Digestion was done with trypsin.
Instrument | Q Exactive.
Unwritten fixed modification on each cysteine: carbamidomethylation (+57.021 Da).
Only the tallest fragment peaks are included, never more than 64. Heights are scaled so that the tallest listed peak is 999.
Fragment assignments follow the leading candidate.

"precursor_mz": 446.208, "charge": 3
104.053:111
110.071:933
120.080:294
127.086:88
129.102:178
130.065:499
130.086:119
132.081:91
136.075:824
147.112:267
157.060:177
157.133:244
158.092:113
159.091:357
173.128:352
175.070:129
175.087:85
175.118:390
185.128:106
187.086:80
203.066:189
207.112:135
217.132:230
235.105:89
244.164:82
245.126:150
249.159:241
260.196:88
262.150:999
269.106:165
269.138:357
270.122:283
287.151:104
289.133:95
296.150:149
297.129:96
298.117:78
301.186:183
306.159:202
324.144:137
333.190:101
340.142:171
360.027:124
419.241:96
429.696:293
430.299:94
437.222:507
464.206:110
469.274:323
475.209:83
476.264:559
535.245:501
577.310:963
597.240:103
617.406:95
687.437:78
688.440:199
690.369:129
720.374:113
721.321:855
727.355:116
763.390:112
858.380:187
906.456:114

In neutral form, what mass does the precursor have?
1335.602 Da, found by subtracting 1.00728 from the m/z and multiplying the difference by 3.

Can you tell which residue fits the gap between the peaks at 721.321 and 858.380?
The separation is 137.059, consistent with histidine (H) at residue mass 137.059.

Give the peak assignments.
175.118 y1 +R, 262.150 y2 +S, 464.206 y4 +SD, 535.245 y5 +A, 721.321 y6 +W, 858.380 y7 +H, 429.696 y7++, 158.092 y1-NH3, 245.126 y2-NH3, 249.159 a2, 340.142 int(AMH), 104.053 imm M, 110.071 imm H, 136.075 imm Y, 159.091 imm W

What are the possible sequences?
IYAMHWASDSR (almost certain, 99%)

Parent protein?
Guanine nucleotide-binding protein subunit beta (MEDL_43273, A0A8S3TNI9), residues 71 to 81.